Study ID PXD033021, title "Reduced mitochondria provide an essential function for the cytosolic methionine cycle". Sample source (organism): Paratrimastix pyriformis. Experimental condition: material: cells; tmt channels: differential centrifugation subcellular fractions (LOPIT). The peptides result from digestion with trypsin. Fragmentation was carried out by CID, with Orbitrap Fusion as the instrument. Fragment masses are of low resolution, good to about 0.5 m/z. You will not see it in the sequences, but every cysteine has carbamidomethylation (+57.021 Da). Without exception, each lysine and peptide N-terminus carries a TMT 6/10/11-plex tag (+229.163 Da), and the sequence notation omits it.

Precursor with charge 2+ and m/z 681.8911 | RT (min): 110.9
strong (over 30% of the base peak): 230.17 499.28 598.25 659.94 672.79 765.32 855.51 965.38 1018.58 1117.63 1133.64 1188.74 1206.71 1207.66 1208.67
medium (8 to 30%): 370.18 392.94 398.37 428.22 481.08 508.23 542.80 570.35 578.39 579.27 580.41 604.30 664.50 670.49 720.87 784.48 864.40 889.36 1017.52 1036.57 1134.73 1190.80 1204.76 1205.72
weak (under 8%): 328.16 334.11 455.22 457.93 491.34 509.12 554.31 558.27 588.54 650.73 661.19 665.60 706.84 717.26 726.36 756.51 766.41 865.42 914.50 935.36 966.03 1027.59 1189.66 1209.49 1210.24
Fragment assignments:
328.16: y3-NH3+
370.18: a2+
398.37: b2+
491.34: y4-NH3+
499.28: b3+
508.23: y4+
570.35: a4+
579.27: y5+
580.41: b4-H2O+
598.25: b4+
672.79: precursor-H2O++
756.51: a5+
765.32: y6+
784.48: b5+
855.51: b6+
864.40: y7+
865.42: y7+ isotope
965.38: y8+
1018.58: b7+
1036.57: y9+
1117.63: b8+
1188.74: b9+
1189.66: b9+ isotope
Assignment: PATVWAYVAR (firm)
Mods: only the fixed ones | Calculated monoisotopic mass: 1361.7659 Da | Error: +1.3 ppm | Share of listed intensity explained: 47% | Source protein: proline--tRNA ligase (PAPYR_8004, A0ABQ8UBN1) | Order not shown by the fragments: none